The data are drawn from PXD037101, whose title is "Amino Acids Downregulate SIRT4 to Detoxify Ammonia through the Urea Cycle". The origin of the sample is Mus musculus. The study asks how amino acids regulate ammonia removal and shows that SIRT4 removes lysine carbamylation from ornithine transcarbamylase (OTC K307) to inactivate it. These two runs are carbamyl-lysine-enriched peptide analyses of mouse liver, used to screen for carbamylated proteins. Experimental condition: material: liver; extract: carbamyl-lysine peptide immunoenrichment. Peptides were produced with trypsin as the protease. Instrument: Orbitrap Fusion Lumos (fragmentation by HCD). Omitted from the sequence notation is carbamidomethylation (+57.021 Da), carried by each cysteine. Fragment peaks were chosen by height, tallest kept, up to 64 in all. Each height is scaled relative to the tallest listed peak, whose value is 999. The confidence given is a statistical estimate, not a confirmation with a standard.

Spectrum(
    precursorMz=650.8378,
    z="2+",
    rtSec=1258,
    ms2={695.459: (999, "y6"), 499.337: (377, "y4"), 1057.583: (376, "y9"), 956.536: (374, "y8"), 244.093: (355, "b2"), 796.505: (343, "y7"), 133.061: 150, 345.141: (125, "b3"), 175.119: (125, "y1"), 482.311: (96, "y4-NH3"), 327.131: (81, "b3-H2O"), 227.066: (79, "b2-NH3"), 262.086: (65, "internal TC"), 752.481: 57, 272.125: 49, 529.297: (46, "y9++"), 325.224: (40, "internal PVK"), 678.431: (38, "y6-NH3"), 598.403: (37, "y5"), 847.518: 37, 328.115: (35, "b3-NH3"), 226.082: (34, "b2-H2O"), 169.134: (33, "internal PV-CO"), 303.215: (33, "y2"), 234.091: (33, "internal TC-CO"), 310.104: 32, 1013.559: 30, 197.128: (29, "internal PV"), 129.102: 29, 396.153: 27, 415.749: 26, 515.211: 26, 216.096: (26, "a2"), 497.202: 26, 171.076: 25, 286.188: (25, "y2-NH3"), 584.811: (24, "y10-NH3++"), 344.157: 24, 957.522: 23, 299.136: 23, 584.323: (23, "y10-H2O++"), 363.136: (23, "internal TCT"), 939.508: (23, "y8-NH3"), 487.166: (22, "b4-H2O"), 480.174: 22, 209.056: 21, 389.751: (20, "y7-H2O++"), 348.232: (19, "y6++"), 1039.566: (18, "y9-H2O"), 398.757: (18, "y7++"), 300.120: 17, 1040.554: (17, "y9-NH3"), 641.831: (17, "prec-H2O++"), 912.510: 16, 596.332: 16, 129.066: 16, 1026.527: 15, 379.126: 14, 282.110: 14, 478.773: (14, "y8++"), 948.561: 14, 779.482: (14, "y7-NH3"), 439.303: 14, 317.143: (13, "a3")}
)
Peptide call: DQTCTPVPVKR 99%
Calculated monoisotopic mass: 1299.6605 Da | Precursor mass error: +0.4 ppm | Bonds covered: 8 of 10 | Protein: Dihydropyrimidinase (Dpys, Q9EQF5) | Taxon: Mus musculus | Precursor neutral mass: 1299.661 Da